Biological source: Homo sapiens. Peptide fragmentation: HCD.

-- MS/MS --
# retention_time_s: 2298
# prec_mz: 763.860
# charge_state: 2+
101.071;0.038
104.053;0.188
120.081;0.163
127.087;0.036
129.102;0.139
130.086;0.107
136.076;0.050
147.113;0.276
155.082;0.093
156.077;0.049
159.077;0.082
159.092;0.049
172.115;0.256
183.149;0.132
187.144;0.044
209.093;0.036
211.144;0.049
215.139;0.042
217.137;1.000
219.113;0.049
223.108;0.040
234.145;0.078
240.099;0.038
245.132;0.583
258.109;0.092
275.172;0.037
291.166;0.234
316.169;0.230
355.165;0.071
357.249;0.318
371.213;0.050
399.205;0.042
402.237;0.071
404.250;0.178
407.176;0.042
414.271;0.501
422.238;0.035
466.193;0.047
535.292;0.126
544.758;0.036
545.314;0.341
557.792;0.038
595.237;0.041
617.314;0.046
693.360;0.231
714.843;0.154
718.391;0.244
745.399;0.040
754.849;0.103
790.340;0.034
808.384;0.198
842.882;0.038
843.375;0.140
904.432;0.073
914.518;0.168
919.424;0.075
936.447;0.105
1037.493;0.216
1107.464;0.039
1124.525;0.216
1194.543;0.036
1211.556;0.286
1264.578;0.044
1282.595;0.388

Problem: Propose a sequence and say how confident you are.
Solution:
- MLASSTQDSAMLGSK - very high

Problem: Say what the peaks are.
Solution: 101.071 Q immonium, 104.053 M immonium, 129.102 y1-18, 130.086 y1-17, 147.113 y1, 159.077 int. AS, 217.137 a2, 234.145 y2, 245.132 b2, 291.166 y3, 316.169 b3, 404.250 y4, 535.292 y5, 693.360 y7, 808.384 y8, 919.424 y9-17, 936.447 y9, 1037.493 y10, 1124.525 y11, 1211.556 y12, 1264.578 y13-18, 1282.595 y13

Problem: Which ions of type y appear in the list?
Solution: y1, y2, y3, y4, y5, y7, y8, y9, y10, y11, y12 and y13.

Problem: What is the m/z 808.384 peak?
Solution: For m/z 808.384, the assignment is y8: the last 8 residues (DSAMLGSK), charge 1+.

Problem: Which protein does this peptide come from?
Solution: Protein SON (SON, P18583), residues 895 to 909.

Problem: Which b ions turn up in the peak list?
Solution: b2 and b3.